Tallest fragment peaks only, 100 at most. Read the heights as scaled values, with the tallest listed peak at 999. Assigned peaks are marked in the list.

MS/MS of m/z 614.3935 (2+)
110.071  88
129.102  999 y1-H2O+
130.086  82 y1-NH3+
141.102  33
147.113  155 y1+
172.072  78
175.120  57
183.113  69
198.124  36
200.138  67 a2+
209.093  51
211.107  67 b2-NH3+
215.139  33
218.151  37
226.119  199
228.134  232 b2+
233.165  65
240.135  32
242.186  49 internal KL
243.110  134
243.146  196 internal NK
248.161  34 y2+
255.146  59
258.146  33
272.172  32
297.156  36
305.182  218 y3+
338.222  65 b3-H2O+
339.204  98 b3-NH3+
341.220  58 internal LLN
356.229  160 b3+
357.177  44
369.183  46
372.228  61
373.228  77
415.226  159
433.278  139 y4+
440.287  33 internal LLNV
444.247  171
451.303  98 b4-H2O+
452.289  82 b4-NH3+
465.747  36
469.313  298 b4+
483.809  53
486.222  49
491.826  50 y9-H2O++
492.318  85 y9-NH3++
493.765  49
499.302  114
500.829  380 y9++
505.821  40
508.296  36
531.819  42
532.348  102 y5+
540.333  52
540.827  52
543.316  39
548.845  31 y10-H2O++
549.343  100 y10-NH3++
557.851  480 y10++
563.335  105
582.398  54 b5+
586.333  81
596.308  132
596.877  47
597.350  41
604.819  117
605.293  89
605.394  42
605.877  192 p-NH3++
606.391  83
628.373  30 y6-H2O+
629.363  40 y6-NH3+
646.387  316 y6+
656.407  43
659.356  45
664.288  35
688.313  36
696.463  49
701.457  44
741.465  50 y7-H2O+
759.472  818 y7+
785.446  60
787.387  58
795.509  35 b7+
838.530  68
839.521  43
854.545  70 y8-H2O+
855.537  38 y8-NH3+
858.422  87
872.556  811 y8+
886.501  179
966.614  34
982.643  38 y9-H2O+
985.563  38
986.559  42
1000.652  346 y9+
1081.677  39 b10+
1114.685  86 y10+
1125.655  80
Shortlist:
1. INKLLNVKGTK - 0.99
Mods: none | Elemental formula: C55H102N16O15 | Matched intensity: 65% | Cleavages seen: 10 of 10 | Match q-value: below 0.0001 | Protein: succinate dehydrogenase (Amuc_0985, B2UQS9) | Residues: 501-511 | Measured neutral mass: 1226.772 Da
Further peaks fit a co-eluting peptide: ELKAVEDPAEK/2 at m/z 614.83, with 444.25 = y4+, 688.31 = y6+, 787.39 = y7+, 858.42 = y8+

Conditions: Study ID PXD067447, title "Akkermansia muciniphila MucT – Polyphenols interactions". Sample from Akkermansia muciniphila ATCC BAA-835. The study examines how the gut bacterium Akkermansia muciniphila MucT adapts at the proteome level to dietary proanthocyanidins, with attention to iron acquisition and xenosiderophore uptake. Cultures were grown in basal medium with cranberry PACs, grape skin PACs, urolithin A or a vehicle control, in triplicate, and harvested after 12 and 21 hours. Sample conditions: strain: MucT (ATCC BAA-835); material: cells; medium: basal medium; treatment: vehicle control; time: 21 h. Proteolysis was carried out with trypsin. Spectra from Orbitrap Exploris 480, fragmentation method HCD.